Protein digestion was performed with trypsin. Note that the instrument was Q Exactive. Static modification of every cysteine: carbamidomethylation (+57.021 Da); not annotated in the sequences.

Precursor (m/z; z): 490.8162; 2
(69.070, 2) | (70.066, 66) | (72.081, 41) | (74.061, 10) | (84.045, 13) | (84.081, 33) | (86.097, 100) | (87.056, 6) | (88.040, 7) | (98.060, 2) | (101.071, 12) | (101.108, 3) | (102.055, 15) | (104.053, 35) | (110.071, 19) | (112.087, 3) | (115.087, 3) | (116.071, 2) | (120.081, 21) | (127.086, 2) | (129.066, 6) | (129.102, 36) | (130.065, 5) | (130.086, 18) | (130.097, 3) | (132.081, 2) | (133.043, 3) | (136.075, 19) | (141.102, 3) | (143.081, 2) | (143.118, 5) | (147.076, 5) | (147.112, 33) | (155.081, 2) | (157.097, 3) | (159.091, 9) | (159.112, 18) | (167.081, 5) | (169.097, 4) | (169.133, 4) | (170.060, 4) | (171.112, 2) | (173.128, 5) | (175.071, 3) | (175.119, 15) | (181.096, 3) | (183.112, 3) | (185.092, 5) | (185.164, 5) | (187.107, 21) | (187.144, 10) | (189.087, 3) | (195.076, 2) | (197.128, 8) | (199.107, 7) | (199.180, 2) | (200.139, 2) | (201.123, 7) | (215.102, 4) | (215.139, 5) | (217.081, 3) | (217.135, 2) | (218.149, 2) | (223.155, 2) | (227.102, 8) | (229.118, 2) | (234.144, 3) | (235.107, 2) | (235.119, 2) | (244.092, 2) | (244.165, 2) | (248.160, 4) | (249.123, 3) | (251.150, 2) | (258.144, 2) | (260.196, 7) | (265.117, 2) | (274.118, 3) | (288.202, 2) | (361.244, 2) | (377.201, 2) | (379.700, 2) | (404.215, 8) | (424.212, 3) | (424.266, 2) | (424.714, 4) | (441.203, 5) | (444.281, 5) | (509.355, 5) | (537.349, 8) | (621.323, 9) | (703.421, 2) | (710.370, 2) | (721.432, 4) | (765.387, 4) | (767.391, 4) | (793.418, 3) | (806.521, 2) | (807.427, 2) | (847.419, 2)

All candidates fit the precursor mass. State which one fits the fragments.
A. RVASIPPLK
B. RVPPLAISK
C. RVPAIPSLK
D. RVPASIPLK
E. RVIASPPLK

RVPAIPSLK, choice C.

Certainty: 90%
Peaks accounted for:
- y1, 147.11
- y2, 260.20
- y4, 444.28
- b4, 424.27
- b5, 537.35
- b7, 721.43
- y1-H2O, 129.10
- y1-NH3, 130.09
- b7-H2O, 703.42
- a5, 509.36
- immonium P, 70.07
- immonium V, 72.08
- immonium K-NH3, 84.08
- immonium L/I, 86.10
- immonium K, 101.11
- immonium R-NH3, 112.09